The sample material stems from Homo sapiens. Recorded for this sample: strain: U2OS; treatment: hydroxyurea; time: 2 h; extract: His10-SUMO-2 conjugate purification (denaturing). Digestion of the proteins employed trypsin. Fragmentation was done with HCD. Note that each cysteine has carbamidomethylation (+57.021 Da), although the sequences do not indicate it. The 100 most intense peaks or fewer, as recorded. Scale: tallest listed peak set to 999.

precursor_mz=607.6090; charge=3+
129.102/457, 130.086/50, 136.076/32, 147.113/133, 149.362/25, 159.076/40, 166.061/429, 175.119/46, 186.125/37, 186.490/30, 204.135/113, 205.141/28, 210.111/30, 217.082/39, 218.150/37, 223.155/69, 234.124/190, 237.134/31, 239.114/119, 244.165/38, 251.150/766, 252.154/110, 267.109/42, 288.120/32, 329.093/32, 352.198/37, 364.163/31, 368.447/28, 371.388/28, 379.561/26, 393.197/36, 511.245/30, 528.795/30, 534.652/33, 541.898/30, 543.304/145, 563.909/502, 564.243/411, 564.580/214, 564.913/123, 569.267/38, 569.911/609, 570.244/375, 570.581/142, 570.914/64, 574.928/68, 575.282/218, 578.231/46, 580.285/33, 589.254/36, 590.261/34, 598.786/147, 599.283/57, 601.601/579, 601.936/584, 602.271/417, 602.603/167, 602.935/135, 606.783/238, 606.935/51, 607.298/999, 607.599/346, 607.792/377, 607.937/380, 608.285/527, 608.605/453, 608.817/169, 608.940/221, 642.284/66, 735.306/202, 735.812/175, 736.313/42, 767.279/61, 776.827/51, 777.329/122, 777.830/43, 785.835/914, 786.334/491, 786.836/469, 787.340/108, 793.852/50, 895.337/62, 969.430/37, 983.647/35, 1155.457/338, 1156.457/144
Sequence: IHTGEKPYQCNECGK
Est. probability: 50%
Other contenders: IHTGEKPYQCN(+0.98)QCGK [20%]; IHTGEKPYQCNQ(+0.98)CGK [15%]
Explained peaks for the leading candidate: y13^2 at 785.835, b2 at 251.150, y14^3 at 569.911, parent-H2O^3+i at 601.936, parent-H2O^3 at 601.601, y13^2+i at 786.334, y13^2+2i at 786.836, y1-H2O at 129.102, parent-H2O^3+2i at 602.271, y14^3+i at 570.244, y9 at 1155.457, y12^2 at 735.306, y12^2+i at 735.812, parent-H2O^3+3i at 602.603, b10-H2O^2 at 598.786, y9+i at 1156.457, y14^3+2i at 570.581, y1 at 147.113, y13-NH3^2 at 777.329, internal HT at 239.114, y2 at 204.135, b2+i at 252.154, y13^2+3i at 787.340, a2 at 223.155, y10^2 at 642.284, y14^3+3i at 570.914, y7 at 895.337, y6 at 767.279, b10-H2O^2+i at 599.283, y13-H2O^2 at 776.827, y1-NH3 at 130.086, y9^2 at 578.231, y13-NH3^2+i at 777.830, y12^2+2i at 736.313, internal TG at 159.076, b3 at 352.198, y2-H2O at 186.125, internal TGE at 288.120, immonium Y at 136.076, y3 at 364.163, y2+i at 205.141